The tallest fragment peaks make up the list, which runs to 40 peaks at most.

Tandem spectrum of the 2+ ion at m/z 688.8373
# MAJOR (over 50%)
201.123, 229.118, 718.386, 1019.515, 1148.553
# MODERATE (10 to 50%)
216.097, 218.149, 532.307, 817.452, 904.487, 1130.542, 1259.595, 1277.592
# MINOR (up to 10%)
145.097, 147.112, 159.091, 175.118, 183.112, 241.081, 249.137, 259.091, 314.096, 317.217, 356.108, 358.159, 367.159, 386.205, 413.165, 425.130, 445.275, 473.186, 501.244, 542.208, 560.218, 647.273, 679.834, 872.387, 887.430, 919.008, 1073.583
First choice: VEEDSVWSQVAK 0.99
Modifications: none | Calculated monoisotopic mass: 1375.6620 Da | Share of listed intensity explained: 88% | From protein: Clathrin heavy chain 2 (CHC2, Q0WLB5) | Taxon: Arabidopsis thaliana | Neutral mass: 1375.660 Da | Order not fixed by the main ion series: none
Annotation:
y6+: 718.39
y10+: 1148.55
a2+: 201.12
b2+: 229.12
y9+: 1019.52
y5+: 532.31
y8+: 904.49
y7+: 817.45
y11+: 1277.59
y10-H2O+: 1130.54
y2+: 218.15
int(SQ): 216.10
y11-H2O+: 1259.60
b5-H2O+: 542.21
b3+: 358.16
y3+: 317.22
y1+: 147.11
W immonium: 159.09
b4+: 473.19
b5+: 560.22
y4+: 445.28
int(VWSQ): 501.24
parent-H2O++: 679.83
int(EE-H2O): 241.08
int(SQVA): 386.21
int(EE): 259.09

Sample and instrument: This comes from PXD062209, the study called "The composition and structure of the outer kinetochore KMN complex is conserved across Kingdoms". Source organism: Arabidopsis thaliana. Affinity purification coupled to mass spectrometry in Arabidopsis cell suspension cultures was used to define the composition of the outer kinetochore KMN complex in plants. DSN1, CSM1 (N- and C-terminal GSrhino fusions) and KNL1 (N-terminal fusion) served as baits, each purified in triplicate. Interactors were filtered against a large control AP-MS dataset of non-related baits. Sample conditions: material: cell suspension culture; extract: GSrhino affinity purification, on-bead digest. The peptides come from proteins digested with trypsin. The instrument in this experiment was Q Exactive.